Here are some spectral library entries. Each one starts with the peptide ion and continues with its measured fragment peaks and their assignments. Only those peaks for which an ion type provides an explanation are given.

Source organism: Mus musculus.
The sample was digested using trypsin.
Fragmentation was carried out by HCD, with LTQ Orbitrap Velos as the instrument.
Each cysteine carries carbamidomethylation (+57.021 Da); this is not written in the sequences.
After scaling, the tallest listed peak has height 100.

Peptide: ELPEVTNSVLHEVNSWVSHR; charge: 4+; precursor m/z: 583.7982
| 175.118 | 61.6 | <y(1)>;
| 215.139 | 83.3 | <a(2)>;
| 243.134 | 15.4 | <b(2)>;
| 315.167 | 6.8 | <int VTN>;
| 326.171 | 21.0 | <int PEV>;
| 334.167 | 9.0 | <y(5)-NH3++>;
| 373.185 | 16.4 | <int SWV>;
| 382.185 | 13.7 | <y(3)-NH3>;
| 399.210 | 100.0 | <y(3)>;
| 498.277 | 78.5 | <y(4)>;
| 625.806 | 11.2 | <y(10)++>;
| 626.311 | 13.0 | <y(10)++ 13C>;
| 684.353 | 19.7 | <y(5)>;
| 771.381 | 15.7 | <y(6)>;
| 885.434 | 26.8 | <y(7)>;
| 984.498 | 31.1 | <y(8)>;
| 1095.528 | 8.5 | <y(9)-H2O>;
| 1113.554 | 34.8 | <y(9)>;
| 1250.578 | 21.8 | <y(10)>;
| 1363.697 | 7.3 | <y(11)>
Estimated probability: 0.99

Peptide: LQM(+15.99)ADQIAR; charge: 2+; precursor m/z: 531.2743
| 86.097 | 100.0 | <L/I immonium>;
| 101.071 | 2.3 | <Q immonium>;
| 112.087 | 2.0 | <R-NH3 immonium>;
| 158.092 | 2.8 | <y(1)-NH3>;
| 175.119 | 19.4 | <y(1)>;
| 225.127 | 2.9 | <b(2)-NH3>;
| 246.155 | 4.7 | <y(2)>;
| 465.725 | 1.7 | <y(8)-H2O++>;
| 487.305 | 7.3 | <y(4)>;
| 602.326 | 3.1 | <y(5)>;
| 673.359 | 5.9 | <y(6)>;
| 756.397 | 7.3 | <y(7)-CH4SO>
Estimated probability: 0.99